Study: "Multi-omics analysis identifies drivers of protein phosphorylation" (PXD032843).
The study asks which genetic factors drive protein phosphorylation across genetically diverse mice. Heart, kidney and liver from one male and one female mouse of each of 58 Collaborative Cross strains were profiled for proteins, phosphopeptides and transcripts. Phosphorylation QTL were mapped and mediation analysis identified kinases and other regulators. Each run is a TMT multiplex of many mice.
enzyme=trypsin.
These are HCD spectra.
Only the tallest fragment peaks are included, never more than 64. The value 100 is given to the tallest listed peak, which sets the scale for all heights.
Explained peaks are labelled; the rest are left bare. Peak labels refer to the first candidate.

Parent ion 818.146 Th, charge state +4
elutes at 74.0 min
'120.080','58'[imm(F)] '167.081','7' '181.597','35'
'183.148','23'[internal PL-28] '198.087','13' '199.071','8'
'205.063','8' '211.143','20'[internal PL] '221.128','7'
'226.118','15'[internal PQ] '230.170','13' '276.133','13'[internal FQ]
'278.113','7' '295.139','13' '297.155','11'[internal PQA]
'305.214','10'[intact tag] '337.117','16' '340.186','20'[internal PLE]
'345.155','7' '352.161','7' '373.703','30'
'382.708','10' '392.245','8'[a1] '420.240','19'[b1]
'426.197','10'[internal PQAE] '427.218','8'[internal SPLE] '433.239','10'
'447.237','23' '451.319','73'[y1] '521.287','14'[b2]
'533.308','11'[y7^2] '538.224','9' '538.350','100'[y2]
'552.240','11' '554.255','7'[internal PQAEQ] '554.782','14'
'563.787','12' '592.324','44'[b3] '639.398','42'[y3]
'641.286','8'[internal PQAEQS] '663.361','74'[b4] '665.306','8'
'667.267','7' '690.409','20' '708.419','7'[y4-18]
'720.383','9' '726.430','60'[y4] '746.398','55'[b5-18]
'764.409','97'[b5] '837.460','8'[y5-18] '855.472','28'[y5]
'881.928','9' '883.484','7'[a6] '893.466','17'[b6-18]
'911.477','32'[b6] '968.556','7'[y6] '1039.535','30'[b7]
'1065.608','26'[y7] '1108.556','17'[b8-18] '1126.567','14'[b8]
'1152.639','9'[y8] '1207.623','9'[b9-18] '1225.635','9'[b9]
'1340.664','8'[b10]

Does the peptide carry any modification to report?
The answer is yes: a TMTpro tag on the N-terminus, phosphorylation on S12 and a TMTpro tag on K25.

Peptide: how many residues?
A total of 25 residues.

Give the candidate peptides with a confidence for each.
1) [TMTpro]-DTAATFQSVDGS[Phospho]PQAEQSPLESTSK[TMTpro] (0.98)

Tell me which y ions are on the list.
y1, y2, y3, y4, y5, y6, y7 and y8.